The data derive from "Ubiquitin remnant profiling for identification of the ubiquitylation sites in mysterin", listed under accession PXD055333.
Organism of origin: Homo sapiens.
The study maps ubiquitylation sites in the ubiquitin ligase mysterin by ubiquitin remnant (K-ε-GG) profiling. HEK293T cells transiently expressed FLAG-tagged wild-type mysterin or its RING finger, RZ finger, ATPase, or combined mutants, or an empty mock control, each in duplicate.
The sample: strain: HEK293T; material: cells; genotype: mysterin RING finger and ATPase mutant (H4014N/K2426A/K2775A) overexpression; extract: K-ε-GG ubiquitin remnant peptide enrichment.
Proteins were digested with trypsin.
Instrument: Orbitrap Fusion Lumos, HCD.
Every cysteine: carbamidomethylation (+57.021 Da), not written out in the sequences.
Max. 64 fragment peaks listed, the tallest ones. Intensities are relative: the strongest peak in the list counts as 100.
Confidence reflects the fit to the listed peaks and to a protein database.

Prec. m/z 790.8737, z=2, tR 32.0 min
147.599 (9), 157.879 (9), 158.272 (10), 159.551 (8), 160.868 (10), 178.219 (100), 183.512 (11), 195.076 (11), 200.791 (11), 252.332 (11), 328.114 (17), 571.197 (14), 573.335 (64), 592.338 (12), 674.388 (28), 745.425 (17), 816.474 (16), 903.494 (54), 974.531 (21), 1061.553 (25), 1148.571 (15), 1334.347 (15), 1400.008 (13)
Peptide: ETDSSSASAATPSK(gg)K
Reliability: 85%
Alternatives: ETDSSSASAATPSKK(gg) (15%)
The site of the modification is ambiguous.
Mods: a diglycine remnant of ubiquitin on K14 | Elemental formula: C62H105N19O29 | Precursor mass error: +0.2 ppm | Bonds covered: 6 of 14 | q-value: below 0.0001 | Protein: Ubiquitin carboxyl-terminal hydrolase 14 (USP14, P54578) | Residues: 225-239 | Measured neutral mass: 1579.733 Da | Residues the ladder does not order: E1-S5, S8-A9, P12-K15
Assignments for the first candidate: 328.114 = b3-18, 573.335 = y4, 674.388 = y5, 745.425 = y6, 903.494 = y8, 974.531 = y9, 1061.553 = y10